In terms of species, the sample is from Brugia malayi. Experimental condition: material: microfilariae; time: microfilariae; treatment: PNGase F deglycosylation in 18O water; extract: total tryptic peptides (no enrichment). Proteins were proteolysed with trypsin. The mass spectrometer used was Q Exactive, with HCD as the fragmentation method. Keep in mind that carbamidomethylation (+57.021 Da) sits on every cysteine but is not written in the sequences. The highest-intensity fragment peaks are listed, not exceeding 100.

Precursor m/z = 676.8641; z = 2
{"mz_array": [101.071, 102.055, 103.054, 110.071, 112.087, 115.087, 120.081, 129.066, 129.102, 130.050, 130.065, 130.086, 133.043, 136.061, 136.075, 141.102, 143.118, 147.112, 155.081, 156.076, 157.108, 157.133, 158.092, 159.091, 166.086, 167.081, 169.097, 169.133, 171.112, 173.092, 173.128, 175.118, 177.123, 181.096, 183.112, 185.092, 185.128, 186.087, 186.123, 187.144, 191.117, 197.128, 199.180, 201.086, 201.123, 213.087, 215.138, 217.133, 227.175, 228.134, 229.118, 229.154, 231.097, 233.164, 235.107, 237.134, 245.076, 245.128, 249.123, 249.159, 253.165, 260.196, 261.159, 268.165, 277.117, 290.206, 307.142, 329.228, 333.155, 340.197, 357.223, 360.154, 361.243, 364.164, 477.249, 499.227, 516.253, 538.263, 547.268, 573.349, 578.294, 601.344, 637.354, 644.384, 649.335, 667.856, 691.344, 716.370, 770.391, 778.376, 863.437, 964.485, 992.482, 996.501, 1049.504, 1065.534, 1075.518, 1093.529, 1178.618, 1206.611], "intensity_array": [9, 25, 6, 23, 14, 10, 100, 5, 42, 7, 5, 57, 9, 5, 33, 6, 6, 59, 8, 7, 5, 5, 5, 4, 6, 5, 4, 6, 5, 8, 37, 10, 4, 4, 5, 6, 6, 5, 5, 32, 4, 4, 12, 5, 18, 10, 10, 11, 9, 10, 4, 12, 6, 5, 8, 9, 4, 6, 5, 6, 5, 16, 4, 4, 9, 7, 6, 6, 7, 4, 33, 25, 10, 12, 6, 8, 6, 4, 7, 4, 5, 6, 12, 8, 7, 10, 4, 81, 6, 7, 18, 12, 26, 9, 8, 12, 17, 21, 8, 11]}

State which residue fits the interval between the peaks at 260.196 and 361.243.
Difference 101.047, in line with threonine (T) (residue mass 101.048).

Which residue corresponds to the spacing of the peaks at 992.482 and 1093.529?
The spacing comes out at 101.047. That corresponds to threonine (T), residue mass 101.048.

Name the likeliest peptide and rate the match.
SIRPFDFETIK (near certain, 99%)

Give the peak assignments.
102.055 (Imm-E); 112.087 (Imm-R-NH3); 120.081 (Imm-F); 129.102 (y1-H2O); 130.086 (y1-NH3); 147.112 (y1); 173.128 (a2); 183.112 (b2-H2O); 187.144 (internal TI-CO); 197.128 (internal TI-H2O); 201.123 (b2); 213.087 (internal ET-H2O); 215.138 (internal TI); 217.133 (internal PF-CO); 231.097 (internal ET); 245.128 (internal PF); 249.123 (internal FE-CO); 260.196 (y2); 277.117 (internal FE); 329.228 (a3); 340.197 (b3-NH3); 357.223 (b3); 360.154 (internal PFD); 361.243 (y3); 516.253 (internal RPFD); 538.263 (b9-H2O++); 547.268 (b9++); 573.349 (a5); 601.344 (b5); 637.354 (y5); 667.856 (precursor-H2O++); 716.370 (b6); 863.437 (b7); 964.485 (a8); 992.482 (b8); 996.501 (y8); 1065.534 (a9); 1075.518 (b9-H2O); 1093.529 (b9); 1178.618 (a10); 1206.611 (b10)

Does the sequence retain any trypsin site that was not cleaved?
There are none.

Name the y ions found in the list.
y1, y2, y3, y5 and y8.

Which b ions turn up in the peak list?
b2, b3, b5, b6, b7, b8, b9 and b10.